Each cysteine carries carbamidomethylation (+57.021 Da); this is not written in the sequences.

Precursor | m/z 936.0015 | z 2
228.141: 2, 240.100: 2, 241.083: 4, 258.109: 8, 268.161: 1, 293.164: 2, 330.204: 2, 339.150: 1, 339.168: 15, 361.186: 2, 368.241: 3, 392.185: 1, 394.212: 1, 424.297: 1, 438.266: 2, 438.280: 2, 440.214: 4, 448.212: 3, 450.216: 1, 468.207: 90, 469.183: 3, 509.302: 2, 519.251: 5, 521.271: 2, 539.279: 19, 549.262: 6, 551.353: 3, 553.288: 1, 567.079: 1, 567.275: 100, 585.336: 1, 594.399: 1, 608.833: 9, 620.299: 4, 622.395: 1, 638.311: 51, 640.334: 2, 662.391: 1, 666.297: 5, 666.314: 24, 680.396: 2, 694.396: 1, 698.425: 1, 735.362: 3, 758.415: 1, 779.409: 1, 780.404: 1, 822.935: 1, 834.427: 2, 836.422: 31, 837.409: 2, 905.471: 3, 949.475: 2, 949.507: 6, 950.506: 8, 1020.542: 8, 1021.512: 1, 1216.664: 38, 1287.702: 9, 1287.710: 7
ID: QVQEVAPVALGIFASGER [0.99]
Mods: none | Precursor error: -3.4 ppm | Intensity explained: 80% | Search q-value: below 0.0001
Assignments: 258.109 -> internal-QE, 339.168 -> b3-NH3, 361.186 -> y3, 438.266 -> internal-PVALG, 448.212 -> y4, 468.207 -> b4-NH3, 519.251 -> y5, 551.353 -> internal-PVALGI, 567.275 -> b5-NH3, 608.833 -> y12^2, 638.311 -> b6-NH3, 666.314 -> y6, 735.362 -> b7-NH3, 758.415 -> y15^2, 779.409 -> y7, 834.427 -> b8-NH3, 836.422 -> y8, 905.471 -> b9-NH3, 949.507 -> y9, 1020.542 -> y10, 1216.664 -> y12, 1287.702 -> y13

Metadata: The biological source of the sample is Akkermansia muciniphila ATCC BAA-835. Proteins were proteolysed with trypsin. The mass spectrometer was timsTOF Pro.